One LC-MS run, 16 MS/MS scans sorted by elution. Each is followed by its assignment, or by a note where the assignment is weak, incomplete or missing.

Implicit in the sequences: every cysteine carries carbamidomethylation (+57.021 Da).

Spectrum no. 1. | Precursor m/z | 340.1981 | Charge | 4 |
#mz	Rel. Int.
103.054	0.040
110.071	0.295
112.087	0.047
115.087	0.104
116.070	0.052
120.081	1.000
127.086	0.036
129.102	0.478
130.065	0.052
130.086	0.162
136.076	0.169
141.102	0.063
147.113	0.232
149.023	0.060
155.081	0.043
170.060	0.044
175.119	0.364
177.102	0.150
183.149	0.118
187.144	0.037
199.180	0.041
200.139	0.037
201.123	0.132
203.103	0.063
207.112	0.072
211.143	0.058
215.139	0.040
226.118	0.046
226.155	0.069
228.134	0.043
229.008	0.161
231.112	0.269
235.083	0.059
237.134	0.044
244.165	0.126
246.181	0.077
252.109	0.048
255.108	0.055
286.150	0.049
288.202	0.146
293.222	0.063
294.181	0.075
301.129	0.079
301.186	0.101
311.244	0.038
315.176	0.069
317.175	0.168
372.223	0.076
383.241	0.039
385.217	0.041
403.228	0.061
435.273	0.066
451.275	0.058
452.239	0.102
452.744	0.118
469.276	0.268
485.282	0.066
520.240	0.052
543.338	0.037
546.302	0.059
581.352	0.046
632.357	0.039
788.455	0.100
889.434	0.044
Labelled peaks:
147.113: y1
244.165: y2
301.186: y3
372.223: y4
469.276: y5
129.102: y1-18
130.086: y1-17
226.155: y2-18
889.434: y8-17
311.244: a3
110.071: immonium H
What it could be: {"LKPLWNHPAGPK": "90%"}
Modifications: none
Share of listed intensity explained: 27%
Cleavages seen: 5 of 11
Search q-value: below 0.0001
Protein: Mitochondrial pyruvate carrier (G4VLQ2)
Protein's organism: Schistosoma mansoni

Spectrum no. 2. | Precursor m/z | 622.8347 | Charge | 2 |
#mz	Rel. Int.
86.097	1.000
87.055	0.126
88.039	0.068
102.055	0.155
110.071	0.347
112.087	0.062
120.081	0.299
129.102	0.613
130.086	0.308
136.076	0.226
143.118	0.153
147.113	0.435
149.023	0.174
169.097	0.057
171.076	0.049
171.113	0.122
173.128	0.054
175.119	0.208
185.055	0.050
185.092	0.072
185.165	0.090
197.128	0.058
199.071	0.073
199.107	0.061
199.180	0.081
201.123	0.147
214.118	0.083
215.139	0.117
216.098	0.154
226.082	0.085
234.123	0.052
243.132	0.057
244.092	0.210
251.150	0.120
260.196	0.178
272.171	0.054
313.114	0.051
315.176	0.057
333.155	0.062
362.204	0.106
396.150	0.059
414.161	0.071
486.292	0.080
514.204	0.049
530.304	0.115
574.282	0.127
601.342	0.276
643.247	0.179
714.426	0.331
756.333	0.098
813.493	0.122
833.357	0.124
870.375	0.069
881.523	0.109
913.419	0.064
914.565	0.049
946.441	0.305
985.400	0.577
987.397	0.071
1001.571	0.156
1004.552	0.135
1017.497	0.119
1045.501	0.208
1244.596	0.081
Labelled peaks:
175.119: y1
530.304: y6
601.342: y7
714.426: y8
813.493: y9
1001.571: y11
244.092: b2
226.082: b2-18
313.114: b3-18
414.161: b4-18
87.055: a1
216.098: a2
214.118: int. AAA
86.097: immonium L/I
102.055: immonium E
112.087: immonium R-17
What it could be: {"NESTVIAAAVGGR": "99%"}
Modifications: none
Share of listed intensity explained: 32%
Cleavages seen: 6 of 12
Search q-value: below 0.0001

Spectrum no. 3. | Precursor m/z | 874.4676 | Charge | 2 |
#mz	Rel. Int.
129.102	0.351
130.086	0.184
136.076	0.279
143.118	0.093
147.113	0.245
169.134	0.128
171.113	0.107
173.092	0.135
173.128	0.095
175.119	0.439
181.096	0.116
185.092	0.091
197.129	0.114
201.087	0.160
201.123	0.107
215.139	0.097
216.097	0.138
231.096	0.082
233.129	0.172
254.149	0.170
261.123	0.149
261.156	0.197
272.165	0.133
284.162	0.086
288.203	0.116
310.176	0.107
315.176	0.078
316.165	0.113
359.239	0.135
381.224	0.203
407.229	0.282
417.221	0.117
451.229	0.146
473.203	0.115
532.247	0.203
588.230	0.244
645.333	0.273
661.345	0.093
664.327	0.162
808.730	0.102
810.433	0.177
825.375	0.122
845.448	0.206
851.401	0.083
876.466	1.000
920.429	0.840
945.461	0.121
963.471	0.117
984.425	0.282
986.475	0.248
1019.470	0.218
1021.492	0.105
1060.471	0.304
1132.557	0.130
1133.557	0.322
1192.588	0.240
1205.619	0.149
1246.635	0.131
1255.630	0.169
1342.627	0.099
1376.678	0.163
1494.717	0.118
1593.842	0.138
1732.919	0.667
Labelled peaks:
147.113: y1
310.176: y2
407.229: y3
963.471: y8
1205.619: y10
171.113: b2
129.102: y1-18
130.086: y1-17
945.461: y8-18
254.149: b3-18
143.118: a2
136.076: immonium Y
What it could be: {"GLTATVNKLEEGQPYK": "90%"}
Modifications: none
Share of listed intensity explained: 18%
Cleavages seen: 6 of 15
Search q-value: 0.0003

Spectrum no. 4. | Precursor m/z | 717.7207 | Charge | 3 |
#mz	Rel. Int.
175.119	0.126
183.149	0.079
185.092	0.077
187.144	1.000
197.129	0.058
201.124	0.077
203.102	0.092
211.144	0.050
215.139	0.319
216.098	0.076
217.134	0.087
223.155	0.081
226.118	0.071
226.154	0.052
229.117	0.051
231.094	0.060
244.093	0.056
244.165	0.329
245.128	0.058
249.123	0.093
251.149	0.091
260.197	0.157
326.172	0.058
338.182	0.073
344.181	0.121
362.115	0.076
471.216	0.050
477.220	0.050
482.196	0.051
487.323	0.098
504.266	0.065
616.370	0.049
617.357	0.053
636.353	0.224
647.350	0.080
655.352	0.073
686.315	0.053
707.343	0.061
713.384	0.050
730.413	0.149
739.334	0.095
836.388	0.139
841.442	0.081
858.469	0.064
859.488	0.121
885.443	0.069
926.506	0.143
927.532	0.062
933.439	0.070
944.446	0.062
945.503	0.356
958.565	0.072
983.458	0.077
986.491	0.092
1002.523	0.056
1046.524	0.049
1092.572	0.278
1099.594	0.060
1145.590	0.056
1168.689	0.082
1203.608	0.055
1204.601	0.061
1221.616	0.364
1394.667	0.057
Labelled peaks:
260.197: y2
504.266: y4
859.488: y7
1168.689: y10
245.128: b2
983.458: b9
945.503: y17-17^2
217.134: a2
What it could be: {"FPSAVTHNEPLVNKIDEIK": "90%"}
Modifications: none
Share of listed intensity explained: 14%
Cleavages seen: 5 of 18
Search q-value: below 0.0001

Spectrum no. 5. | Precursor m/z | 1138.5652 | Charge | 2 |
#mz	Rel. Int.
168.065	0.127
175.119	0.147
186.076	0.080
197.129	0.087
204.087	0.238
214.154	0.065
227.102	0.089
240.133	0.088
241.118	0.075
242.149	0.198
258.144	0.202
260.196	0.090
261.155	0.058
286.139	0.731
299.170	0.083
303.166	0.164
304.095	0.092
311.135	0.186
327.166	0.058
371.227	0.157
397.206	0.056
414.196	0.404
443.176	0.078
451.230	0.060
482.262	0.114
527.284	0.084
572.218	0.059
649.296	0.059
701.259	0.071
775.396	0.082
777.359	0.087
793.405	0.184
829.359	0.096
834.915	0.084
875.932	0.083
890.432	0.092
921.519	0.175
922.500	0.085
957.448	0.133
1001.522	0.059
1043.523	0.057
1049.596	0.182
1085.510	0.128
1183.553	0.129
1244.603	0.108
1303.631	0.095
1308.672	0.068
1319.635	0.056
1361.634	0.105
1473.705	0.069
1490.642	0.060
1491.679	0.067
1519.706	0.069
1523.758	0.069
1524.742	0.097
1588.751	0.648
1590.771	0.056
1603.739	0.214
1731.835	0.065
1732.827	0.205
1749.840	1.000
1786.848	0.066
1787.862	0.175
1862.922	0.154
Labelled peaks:
260.196: y2
793.405: y6
1049.596: y8
1523.758: y12
1749.840: y14
1862.922: y15
286.139: b3
414.196: b4
527.284: b5
371.227: y3-18
775.396: y6-18
1731.835: y14-18
1732.827: y14-17
1043.523: y17-18^2
258.144: a3
214.154: int. LQ-28
227.102: int. PE
242.149: int. LQ
299.170: int. GLQ
443.176: int. PESE
572.218: int. PESEE
701.259: int. PESEEE
What it could be: {"DGLQLPESEEEKKQFEELK": "90%"}
Modifications: none
Share of listed intensity explained: 47%
Cleavages seen: 7 of 18
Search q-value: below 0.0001

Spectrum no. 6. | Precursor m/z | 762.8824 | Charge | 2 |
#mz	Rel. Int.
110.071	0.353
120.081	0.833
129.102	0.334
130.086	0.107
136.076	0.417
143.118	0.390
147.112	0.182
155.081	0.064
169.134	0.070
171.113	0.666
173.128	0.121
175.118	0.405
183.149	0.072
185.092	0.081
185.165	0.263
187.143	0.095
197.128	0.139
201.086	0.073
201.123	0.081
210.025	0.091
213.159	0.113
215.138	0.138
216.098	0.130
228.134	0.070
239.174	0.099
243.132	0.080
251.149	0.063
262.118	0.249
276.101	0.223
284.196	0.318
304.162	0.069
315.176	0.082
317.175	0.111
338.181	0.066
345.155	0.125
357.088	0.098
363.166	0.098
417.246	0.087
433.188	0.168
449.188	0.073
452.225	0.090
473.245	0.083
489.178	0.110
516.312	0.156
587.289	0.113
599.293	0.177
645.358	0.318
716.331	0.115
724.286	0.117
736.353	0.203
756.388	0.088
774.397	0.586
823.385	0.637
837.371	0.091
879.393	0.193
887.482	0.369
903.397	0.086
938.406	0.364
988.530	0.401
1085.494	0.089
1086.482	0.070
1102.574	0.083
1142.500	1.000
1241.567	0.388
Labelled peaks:
175.118: y1
338.181: y2
452.225: y3
599.293: y4
736.353: y5
823.385: y6
938.406: y7
1142.500: y9
1241.567: y10
171.113: b2
284.196: b3
143.118: a2
185.165: int. VL-28
213.159: int. VL
262.118: int. FN
417.246: int. LVGF
110.071: immonium H
120.081: immonium F
136.076: immonium Y
What it could be: {"AVLVGFDSHFNYR": "99%"}
Modifications: none
Share of listed intensity explained: 53%
Cleavages seen: 10 of 12
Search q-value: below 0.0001
Looks chimeric with: LNHDDELQLTNLYENPNSR/3 at m/z 762.36, with b2 228.134, y4 473.245, y5 587.289, y6 716.331, b6 724.286, b7 837.371, y7 879.393

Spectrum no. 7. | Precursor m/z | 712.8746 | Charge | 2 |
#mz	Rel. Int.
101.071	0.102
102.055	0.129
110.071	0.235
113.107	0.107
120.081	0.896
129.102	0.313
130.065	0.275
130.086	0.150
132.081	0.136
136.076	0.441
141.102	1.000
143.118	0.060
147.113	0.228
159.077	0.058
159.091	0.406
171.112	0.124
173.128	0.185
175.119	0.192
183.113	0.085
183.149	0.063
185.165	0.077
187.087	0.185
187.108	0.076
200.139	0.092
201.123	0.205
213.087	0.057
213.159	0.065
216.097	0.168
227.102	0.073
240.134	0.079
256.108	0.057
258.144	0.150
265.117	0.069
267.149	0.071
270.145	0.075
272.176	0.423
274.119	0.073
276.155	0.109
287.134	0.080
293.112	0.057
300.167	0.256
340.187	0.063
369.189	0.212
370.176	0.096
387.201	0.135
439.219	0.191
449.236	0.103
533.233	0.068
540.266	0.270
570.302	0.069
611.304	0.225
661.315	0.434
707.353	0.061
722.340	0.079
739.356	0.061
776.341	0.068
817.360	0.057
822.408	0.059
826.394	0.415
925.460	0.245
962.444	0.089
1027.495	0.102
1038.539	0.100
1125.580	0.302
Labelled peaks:
147.113: y1
276.155: y2
439.219: y3
540.266: y4
611.304: y5
739.356: y6
826.394: y7
925.460: y8
1038.539: y9
1125.580: y10
300.167: b2
387.201: b3
129.102: y1-18
130.086: y1-17
258.144: y2-18
722.340: y6-17
369.189: b3-18
272.176: a2
287.134: int. SQA
101.071: immonium Q
102.055: immonium E
136.076: immonium Y
159.091: immonium W
What it could be: {"IWSLVSQATYEK": "99%"}
Modifications: none
Share of listed intensity explained: 45%
Cleavages seen: 10 of 11
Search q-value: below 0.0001
Protein: Large ribosomal subunit protein uL15 (A0A5K4F6K1)
Protein's organism: Schistosoma mansoni
Looks chimeric with: IGFFSVDPDTNSK/2 at m/z 713.85, with b2 171.112, y4 449.236, y6 661.315, y7 776.341, y9 962.444

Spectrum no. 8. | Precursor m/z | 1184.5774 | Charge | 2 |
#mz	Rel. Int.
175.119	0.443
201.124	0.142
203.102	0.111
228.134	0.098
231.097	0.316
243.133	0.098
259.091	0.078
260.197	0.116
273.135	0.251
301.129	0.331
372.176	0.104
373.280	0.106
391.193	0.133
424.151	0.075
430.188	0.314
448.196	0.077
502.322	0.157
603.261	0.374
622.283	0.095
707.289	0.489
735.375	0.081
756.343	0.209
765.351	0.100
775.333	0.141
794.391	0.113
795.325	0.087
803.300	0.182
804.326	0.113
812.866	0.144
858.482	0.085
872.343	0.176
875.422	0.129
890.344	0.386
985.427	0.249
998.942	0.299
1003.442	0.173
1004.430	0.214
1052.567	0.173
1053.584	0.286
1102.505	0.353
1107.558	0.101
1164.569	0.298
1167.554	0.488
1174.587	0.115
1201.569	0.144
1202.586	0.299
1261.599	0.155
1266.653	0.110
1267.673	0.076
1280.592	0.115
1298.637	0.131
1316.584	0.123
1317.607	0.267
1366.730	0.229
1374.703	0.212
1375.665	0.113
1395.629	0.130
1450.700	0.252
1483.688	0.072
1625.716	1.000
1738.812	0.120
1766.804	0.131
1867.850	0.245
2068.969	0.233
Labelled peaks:
260.197: y2
373.280: y3
502.322: y4
858.482: y7
1052.567: y9
1266.653: y11
231.097: b2
803.300: b7
890.344: b8
1003.442: b9
1102.505: b10
1201.569: b11
1316.584: b12
812.866: b15^2
872.343: b8-18
985.427: b9-18
203.102: a2
372.176: int. IEE
What it could be: {"TEAFGCHSIVVDGHNIEELLK": "99%"}
Modifications: only the fixed ones
Share of listed intensity explained: 25%
Cleavages seen: 12 of 20
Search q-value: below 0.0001

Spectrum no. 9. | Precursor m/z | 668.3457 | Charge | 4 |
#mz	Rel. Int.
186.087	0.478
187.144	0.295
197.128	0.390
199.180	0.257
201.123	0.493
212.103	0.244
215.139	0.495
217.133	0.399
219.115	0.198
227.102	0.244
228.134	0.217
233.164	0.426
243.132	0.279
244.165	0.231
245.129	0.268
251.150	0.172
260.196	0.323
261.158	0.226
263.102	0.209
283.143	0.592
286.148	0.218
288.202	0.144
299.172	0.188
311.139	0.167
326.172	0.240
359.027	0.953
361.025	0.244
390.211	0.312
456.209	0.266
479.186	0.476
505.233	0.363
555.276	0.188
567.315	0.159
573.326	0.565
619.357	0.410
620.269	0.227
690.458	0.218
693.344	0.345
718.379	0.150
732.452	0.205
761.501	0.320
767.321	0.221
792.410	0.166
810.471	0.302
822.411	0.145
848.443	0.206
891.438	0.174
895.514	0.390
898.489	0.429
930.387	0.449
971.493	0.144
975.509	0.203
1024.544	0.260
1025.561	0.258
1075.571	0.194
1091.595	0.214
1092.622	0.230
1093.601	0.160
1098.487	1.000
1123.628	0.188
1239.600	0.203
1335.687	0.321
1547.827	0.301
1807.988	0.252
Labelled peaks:
260.196: y2
573.326: y5
898.489: y8
1123.628: y10
1547.827: y14
1807.988: y16
1335.687: precursor^2
What it could be: {"EQFDETILFLHSSPKPEVPSELK": "90%"}
Modifications: none
Share of listed intensity explained: 12%
Cleavages seen: 6 of 22
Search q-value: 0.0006
Protein: Uridine 5'-monophosphate synthase (A0A3Q0KFS1)
Protein's organism: Schistosoma mansoni

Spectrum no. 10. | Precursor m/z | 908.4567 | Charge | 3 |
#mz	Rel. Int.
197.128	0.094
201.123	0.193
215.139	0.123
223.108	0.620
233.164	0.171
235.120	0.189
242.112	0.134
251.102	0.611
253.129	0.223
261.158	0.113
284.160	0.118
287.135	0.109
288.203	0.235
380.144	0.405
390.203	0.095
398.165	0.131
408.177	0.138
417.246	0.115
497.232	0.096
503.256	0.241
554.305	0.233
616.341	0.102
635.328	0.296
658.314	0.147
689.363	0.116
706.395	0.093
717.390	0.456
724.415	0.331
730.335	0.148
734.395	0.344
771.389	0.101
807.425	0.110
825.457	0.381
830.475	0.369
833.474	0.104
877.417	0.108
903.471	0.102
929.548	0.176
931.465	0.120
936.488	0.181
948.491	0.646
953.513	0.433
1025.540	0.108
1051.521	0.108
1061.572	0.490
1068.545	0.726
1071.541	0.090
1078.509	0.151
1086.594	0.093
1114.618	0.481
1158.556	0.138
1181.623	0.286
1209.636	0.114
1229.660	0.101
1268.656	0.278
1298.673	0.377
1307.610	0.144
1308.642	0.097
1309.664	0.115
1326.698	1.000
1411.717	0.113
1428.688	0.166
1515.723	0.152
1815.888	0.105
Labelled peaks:
288.203: y2
417.246: y3
554.305: y4
724.415: y6
825.457: y7
953.513: y8
1068.545: y9
1181.623: y10
1268.656: y11
1428.688: y12
1515.723: y13
635.328: b6
734.395: b7
833.474: b8
948.491: b9
1061.572: b10
706.395: y6-18
936.488: y8-17
1051.521: y9-17
253.129: b3-18
931.465: b9-17
877.417: b16-17^2
201.123: int. SL
233.164: int. IF-28
261.158: int. IF
287.135: int. QTG
What it could be: {"AAQNLHVVDIFSCSLDQTGLHELR": "99%"}
Modifications: only the fixed ones
Share of listed intensity explained: 45%
Cleavages seen: 16 of 23
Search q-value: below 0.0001

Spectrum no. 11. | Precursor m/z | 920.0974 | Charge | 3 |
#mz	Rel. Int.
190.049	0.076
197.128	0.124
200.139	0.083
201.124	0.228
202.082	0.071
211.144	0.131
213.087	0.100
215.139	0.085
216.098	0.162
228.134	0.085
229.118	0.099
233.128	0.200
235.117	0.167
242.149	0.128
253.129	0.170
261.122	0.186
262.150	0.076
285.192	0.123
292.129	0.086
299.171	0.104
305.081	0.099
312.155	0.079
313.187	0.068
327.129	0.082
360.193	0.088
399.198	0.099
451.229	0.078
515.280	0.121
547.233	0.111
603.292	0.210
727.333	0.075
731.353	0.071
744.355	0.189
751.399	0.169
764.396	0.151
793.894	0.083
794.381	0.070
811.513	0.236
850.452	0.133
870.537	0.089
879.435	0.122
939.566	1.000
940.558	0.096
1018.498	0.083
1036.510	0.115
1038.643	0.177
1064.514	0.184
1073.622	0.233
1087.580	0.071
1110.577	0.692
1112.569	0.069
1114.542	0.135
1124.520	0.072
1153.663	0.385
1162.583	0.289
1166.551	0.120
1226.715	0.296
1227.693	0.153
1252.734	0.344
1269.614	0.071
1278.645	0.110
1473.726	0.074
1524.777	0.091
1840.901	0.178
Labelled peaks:
751.399: y6
850.452: y7
1110.577: y9
202.082: b2
261.122: a3
What it could be: {"SNSNCEEITNETVGIPYVEQYALK": "60%"}

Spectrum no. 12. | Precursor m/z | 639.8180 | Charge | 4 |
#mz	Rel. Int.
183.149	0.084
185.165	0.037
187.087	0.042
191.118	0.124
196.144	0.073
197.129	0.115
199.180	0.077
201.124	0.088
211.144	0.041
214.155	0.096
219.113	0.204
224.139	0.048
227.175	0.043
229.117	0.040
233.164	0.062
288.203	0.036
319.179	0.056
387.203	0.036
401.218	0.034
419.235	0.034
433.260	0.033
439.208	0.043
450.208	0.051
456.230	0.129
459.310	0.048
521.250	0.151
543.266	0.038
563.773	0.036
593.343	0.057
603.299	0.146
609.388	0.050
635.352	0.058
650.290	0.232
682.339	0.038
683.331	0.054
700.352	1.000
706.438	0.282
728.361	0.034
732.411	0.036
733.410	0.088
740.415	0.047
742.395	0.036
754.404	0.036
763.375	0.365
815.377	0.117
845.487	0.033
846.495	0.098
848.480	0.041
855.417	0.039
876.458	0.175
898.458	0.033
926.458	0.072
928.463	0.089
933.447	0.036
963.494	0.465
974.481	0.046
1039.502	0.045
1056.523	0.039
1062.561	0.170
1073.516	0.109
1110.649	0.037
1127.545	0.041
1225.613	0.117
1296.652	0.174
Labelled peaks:
456.230: y4
603.299: y5
700.352: y6
815.377: y7
928.463: y8
1056.523: y9
439.208: y4-17
682.339: y6-18
683.331: y6-17
1039.502: y9-17
224.139: b2-18
563.773: b10-18^2
1225.613: b11-18
1296.652: b12-18
214.155: a2
What it could be: {"QLFGDCGRPLVAWQIDPFGHSR": "90%"}
Modifications: only the fixed ones
Share of listed intensity explained: 34%
Cleavages seen: 6 of 21
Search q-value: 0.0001
Protein: Alpha-mannosidase (A0A3Q0KLW3)
Protein's organism: Schistosoma mansoni

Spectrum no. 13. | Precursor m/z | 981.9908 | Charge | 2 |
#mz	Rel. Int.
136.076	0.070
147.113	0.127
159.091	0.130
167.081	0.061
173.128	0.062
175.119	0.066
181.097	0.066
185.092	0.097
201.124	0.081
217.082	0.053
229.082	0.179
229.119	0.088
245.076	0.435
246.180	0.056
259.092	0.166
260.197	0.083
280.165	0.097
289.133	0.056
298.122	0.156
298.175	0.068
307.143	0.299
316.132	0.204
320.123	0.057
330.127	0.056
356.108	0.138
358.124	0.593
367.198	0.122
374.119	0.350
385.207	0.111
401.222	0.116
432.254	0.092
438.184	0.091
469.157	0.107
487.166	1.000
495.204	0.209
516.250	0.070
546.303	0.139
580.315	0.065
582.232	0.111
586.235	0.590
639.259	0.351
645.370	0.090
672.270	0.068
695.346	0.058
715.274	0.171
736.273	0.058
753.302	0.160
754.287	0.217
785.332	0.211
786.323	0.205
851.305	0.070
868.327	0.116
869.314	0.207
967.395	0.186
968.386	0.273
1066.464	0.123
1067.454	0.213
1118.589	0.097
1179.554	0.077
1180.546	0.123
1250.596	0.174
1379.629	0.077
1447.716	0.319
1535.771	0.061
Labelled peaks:
147.113: y1
246.180: y2
432.254: y3
546.303: y4
645.370: y5
1118.589: y10
1447.716: y13
316.132: b3
516.250: b5
298.122: b3-18
159.091: immonium W
What it could be: {"MPSLSPTMSEGSIVNWVK": "90%"}
Modifications: none
Share of listed intensity explained: 14%
Cleavages seen: 8 of 17
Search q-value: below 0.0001

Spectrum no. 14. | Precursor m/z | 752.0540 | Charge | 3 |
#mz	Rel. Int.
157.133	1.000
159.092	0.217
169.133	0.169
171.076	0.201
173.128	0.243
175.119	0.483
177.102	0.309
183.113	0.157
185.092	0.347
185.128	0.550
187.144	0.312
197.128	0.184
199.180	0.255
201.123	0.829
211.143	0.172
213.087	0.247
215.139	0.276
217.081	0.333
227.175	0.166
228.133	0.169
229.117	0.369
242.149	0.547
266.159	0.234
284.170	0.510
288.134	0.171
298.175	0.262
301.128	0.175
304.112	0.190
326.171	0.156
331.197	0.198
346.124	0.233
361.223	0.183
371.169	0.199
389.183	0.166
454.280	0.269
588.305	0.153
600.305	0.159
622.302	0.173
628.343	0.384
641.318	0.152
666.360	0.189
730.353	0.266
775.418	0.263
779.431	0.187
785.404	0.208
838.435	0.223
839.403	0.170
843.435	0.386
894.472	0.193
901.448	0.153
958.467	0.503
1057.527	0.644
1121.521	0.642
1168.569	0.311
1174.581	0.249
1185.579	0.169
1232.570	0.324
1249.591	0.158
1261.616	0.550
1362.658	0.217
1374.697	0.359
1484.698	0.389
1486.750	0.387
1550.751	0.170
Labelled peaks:
284.170: y2
454.280: y4
730.353: y6
843.435: y7
958.467: y8
1121.521: y9
1249.591: y10
1362.658: y11
1550.751: y13
185.128: b2
242.149: b3
266.159: y2-18
666.360: y6-64
1057.527: y9-64
1232.570: y10-17
1486.750: y13-64
157.133: a2
What it could be: {"ALGFTTLSTLQYDLM[Oxidation]EGIHK": "99%"}
Modifications: oxidation on M15
Share of listed intensity explained: 37%
Cleavages seen: 11 of 19
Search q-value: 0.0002

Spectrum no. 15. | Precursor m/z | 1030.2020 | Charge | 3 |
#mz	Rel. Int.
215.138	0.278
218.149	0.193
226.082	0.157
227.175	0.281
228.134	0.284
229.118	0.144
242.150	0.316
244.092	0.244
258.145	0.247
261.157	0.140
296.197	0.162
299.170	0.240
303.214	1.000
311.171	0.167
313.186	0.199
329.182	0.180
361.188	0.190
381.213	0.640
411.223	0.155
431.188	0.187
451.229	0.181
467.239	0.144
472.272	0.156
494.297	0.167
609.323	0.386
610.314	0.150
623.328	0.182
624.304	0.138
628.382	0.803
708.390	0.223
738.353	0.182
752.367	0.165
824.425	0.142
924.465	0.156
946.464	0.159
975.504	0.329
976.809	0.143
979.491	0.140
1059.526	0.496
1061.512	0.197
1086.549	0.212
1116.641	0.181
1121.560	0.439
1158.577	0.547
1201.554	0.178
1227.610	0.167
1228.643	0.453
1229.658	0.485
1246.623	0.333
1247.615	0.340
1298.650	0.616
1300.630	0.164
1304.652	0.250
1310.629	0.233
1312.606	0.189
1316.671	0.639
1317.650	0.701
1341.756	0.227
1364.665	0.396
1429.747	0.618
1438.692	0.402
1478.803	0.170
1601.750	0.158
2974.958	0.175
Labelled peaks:
218.149: y2
381.213: y3
494.297: y4
609.323: y5
708.390: y6
1364.665: y12
313.186: b3
1059.526: b9
1316.671: b12
1429.747: b13
1227.610: b11-18
1298.650: b12-18
975.504: b18-18^2
258.145: int. VSA
296.197: int. PVV
299.170: int. GQL
411.223: int. PVVD
What it could be: {"ALQYFIEHGVSALPVVDQDGQLVDIYAK": "90%"}
Modifications: none
Share of listed intensity explained: 32%
Cleavages seen: 10 of 27
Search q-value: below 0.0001
Protein: 5'-amp-activated protein kinase gamma-2 non-catalytic subunit transcript variant 2 (A0A3Q0KBF7)
Protein's organism: Schistosoma mansoni

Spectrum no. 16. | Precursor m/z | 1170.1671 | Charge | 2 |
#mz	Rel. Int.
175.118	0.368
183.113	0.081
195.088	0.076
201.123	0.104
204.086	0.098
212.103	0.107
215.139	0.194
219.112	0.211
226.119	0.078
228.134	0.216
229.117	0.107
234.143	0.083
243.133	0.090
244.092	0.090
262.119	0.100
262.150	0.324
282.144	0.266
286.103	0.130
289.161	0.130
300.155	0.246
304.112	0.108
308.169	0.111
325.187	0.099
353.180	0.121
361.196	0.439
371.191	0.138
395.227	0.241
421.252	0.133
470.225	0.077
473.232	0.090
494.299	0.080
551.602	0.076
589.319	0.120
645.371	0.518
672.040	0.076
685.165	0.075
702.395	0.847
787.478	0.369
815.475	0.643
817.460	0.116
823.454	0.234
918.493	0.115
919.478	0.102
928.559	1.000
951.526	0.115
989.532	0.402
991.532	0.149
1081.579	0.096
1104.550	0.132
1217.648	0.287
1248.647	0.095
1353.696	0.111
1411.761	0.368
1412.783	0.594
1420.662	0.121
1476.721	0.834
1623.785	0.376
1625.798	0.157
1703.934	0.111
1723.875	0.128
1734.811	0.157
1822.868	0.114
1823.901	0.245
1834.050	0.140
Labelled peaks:
234.143: y2
918.493: y8
1411.761: y13
395.227: b4
645.371: b6
702.395: b7
815.475: b8
928.559: b9
787.478: a8
282.144: int. PPS
308.169: int. GIH
421.252: int. LGIH
494.299: int. PPSVL
What it could be: {"[Gln->pyro-Glu]-QLLGIHGLLPPSVLTLDQQVSK": "90%"}
Modifications: cyclisation to pyroglutamate on the N-terminus
Share of listed intensity explained: 35%
Cleavages seen: 7 of 21
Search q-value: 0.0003
Looks chimeric with: EVAAFAQFGSDLDASTQSLLNR/2 at m/z 1170.57, with y1 175.118, b2 229.117, y2 289.161, b3 300.155, b4 371.191, y9 989.532, y11 1217.648, y14 1476.721, y15 1623.785

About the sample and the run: Material from Schistosoma mansoni was analysed. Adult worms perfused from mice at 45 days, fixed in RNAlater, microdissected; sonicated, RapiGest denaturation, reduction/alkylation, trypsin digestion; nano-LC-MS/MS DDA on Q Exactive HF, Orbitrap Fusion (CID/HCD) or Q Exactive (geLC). Sample conditions: material: male head; time: adult, 45 days after mouse infection; sex: male. Digestion enzyme: trypsin.